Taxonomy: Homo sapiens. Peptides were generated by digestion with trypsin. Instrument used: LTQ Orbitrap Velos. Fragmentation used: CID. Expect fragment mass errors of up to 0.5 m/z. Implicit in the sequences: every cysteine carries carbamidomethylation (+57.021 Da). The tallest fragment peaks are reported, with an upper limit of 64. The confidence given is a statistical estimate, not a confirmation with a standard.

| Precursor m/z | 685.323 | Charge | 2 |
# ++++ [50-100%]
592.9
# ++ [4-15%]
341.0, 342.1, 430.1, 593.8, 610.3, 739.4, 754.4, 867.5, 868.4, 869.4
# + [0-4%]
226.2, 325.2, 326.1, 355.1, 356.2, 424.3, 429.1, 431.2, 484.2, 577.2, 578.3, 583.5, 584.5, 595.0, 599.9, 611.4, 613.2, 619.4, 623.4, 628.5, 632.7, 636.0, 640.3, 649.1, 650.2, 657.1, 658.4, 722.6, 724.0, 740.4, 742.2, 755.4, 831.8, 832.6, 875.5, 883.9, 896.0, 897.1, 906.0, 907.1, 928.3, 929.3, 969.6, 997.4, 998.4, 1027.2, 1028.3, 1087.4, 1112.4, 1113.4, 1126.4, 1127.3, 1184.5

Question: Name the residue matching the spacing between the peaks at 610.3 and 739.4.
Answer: That is a gap of 129.1, so it matches glutamate (E) (residue mass 129.0).

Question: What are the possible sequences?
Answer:
* EGADEEEWVVAK[Label:13C(6)15N(2)]	0.99

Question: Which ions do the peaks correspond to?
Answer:
- 325.2: y3
- 424.3: y4
- 610.3: y5
- 739.4: y6
- 868.4: y7
- 997.4: y8
- 1112.4: y9
- 355.1: b4-H2O
- 742.2: b7-H2O
- 928.3: b8-H2O
- 611.4: y5 isotope
- 740.4: y6 isotope
- 869.4: y7 isotope
- 929.3: b8-H2O isotope
- 998.4: y8 isotope
- 1113.4: y9 isotope

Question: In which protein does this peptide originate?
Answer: EH domain-containing protein 4 (EHD4, Q9H223), residues 435 to 446.

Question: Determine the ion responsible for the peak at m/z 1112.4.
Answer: The ion y9 accounts for m/z 1112.4: the last 9 residues (DEEEWVVAK), charge 1+.